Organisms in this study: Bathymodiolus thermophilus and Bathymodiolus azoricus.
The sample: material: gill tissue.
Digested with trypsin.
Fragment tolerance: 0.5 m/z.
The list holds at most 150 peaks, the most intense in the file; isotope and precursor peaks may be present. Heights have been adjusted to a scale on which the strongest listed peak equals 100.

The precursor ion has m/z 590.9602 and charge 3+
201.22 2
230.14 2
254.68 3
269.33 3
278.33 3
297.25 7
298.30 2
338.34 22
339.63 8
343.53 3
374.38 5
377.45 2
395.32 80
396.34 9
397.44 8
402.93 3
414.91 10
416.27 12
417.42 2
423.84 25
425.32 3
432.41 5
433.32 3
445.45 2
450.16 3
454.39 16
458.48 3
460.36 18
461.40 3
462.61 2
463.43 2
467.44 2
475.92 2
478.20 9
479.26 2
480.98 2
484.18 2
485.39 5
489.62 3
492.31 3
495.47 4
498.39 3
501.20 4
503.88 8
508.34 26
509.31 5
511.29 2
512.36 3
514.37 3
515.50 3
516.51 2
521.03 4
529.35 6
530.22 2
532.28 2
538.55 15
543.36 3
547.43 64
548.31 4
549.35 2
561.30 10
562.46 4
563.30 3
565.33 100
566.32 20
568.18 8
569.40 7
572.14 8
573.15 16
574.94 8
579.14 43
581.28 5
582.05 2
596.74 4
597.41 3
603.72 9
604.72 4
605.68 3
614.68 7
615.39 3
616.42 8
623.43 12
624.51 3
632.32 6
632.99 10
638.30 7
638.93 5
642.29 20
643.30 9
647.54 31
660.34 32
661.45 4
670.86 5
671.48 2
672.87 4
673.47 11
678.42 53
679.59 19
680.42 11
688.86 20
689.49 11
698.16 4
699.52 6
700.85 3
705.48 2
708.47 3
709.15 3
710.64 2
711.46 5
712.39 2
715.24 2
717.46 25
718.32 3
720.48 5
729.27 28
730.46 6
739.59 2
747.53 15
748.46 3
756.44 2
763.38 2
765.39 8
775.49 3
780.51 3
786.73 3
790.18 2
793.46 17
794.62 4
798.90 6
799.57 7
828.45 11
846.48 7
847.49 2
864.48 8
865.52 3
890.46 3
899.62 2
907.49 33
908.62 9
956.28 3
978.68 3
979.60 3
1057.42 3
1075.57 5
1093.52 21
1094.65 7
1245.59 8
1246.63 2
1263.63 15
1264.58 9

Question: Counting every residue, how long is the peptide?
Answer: The peptide has 17 residues.

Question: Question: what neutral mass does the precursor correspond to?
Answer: 1769.859 Da; that is (m/z − 1.00728) times 3.

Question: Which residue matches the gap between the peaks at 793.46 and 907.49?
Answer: A gap of 114.03 fits asparagine (N), residue mass 114.04.

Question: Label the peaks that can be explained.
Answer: [(338.34, "y2 +YR"), (395.32, "y3 +G"), (508.34, "y4 +L"), (565.33, "y5 +G"), (678.42, "y6 +L"), (793.46, "y7 +D"), (907.49, "y8 +N"), (454.39, "y8^2"), (503.88, "y9^2 +V"), (647.54, "y12^2 +TVS"), (729.27, "y13^2 +Y"), (478.20, "b5"), (579.14, "b6 +T"), (765.39, "b8 +VS"), (864.48, "b9 +V"), (603.72, "b12^2 +NDL"), (1263.63, "b13 +G"), (688.86, "b14^2 +L"), (717.46, "b15^2 +G"), (775.49, "y7-H2O"), (561.30, "b6-H2O"), (423.84, "b9-H2O^2"), (1245.59, "b13-H2O"), (623.43, "b13-H2O^2"), (538.55, "y10-H2O^2 or b11-H2O^2"), (547.43, "y10^2 or b11^2"), (660.34, "b7-H2O or y6-H2O"), (1093.52, "b11 or y10"), (396.34, "y3 13C"), (479.26, "b5 13C"), (509.31, "y4 13C"), (562.46, "b6-H2O 13C"), (566.32, "y5 13C"), (679.59, "y6 13C"), (794.62, "y7 13C"), (865.52, "b9 13C"), (908.62, "y8 13C"), (1264.58, "b13 13C")]

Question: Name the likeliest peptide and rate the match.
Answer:
1) EGGAYTVSVNDLGLGYR [almost certain, 99%]

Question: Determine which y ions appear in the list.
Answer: y2, y3, y4, y5, y6, y7, y8, y9, y12 and y13.

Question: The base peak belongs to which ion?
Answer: The peak at m/z 565.33 is the ion y5, which here means the last 5 residues (GLGYR), charge 1+.

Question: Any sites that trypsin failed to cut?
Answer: None present.